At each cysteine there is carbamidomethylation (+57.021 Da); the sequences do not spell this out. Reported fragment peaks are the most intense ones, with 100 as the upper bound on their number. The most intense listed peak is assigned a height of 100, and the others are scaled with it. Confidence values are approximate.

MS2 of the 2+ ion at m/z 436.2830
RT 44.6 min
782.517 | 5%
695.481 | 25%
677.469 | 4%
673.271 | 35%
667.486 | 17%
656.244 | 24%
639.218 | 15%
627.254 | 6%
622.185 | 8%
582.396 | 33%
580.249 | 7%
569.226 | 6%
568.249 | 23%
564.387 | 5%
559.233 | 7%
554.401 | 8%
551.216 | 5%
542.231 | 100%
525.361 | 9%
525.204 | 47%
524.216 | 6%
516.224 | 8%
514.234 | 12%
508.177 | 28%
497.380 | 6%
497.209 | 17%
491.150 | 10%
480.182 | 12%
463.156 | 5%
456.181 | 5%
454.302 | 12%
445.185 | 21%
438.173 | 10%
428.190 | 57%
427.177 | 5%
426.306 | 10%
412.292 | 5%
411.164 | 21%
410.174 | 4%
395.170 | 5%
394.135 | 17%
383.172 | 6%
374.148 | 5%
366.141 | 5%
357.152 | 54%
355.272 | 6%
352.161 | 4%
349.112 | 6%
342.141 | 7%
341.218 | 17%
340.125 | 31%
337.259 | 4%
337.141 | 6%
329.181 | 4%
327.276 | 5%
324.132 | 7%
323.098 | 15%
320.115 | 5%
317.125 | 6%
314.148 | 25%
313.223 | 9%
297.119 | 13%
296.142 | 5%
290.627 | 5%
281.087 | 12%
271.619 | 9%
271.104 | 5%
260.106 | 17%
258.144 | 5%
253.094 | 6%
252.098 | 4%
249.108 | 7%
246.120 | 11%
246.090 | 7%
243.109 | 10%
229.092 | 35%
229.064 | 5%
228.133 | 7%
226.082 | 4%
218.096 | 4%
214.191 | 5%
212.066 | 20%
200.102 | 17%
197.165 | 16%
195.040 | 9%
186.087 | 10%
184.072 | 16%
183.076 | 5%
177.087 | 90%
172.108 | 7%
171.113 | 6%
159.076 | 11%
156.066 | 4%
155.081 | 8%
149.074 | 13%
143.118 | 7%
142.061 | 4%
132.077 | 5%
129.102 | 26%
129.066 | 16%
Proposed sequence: KILGLGLSA
Reliability: 75%
Lower-ranked matches: none
Assignments:
177.087: y2
582.396: b6
695.481: b7
667.486: a7
159.076: y2-H2O
554.401: a6
355.272: b3
214.191: a2
564.387: b6-H2O
327.276: a3
782.517: b8
412.292: b4
337.259: b3-H2O
677.469: b7-H2O
329.181: y4-H2O

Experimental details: Organisms in this study: Legionella pneumophila subsp. pneumophila and Legionella pneumophila subsp. pneumophila str. Philadelphia 1. Sample details: strain: Philadelphia 1 (ATCC 33152); extract: StrepXT affinity purification, SDS-PAGE gel band. The protease used was trypsin. Mass spectrometer: Orbitrap Exploris 240.